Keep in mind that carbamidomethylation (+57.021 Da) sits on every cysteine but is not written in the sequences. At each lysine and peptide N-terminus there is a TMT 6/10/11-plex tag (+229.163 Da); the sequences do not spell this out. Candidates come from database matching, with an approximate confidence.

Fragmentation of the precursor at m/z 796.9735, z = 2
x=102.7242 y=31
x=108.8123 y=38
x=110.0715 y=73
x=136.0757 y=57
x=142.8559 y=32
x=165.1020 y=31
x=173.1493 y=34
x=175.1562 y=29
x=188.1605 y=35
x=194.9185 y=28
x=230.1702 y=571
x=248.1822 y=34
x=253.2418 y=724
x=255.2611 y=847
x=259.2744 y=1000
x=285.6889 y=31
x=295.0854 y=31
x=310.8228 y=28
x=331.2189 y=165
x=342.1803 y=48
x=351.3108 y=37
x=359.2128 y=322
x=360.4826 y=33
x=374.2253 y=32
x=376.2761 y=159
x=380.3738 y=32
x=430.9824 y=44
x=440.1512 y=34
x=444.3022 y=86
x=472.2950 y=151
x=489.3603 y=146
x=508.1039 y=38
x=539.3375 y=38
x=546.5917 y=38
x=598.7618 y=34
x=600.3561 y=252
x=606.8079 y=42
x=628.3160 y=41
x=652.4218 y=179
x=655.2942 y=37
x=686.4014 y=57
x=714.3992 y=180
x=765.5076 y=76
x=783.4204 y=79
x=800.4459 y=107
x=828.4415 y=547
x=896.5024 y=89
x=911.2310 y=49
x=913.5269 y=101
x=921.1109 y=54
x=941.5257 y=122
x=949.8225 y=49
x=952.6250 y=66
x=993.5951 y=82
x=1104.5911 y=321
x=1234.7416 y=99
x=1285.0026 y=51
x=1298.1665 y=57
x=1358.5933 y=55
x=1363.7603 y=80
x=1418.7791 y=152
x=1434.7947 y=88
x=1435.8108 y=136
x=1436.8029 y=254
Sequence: ELQNNIYIK, confident, 99%
Modified residues: only the fixed ones; Molecular formula: C67[13C]8H123N15[15N]2O20; Precursor error: -0.9 ppm; Cleavages seen: 8 of 8; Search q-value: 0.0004; Protein's organism: Mytilus galloprovincialis; Observed mass: 1591.932 Da
Labelled peaks: {"136.08": "immonium Y", "230.17": "tag ion", "331.22": "a1", "342.18": "internal NNI", "359.21": "b1", "376.28": "y1", "444.30": "a2", "472.30": "b2", "489.36": "y2", "600.36": "b3", "652.42": "y3", "686.40": "a4", "714.40": "b4", "765.51": "y4", "800.45": "a5", "828.44": "b5", "913.53": "a6", "941.53": "b6", "993.60": "y6", "1104.59": "b7", "1234.74": "y8"}

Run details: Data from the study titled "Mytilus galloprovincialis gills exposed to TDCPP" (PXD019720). Sample: Mytilus galloprovincialis. The digesting enzyme was trypsin. Tandem mass spectra were obtained on LTQ Orbitrap Elite.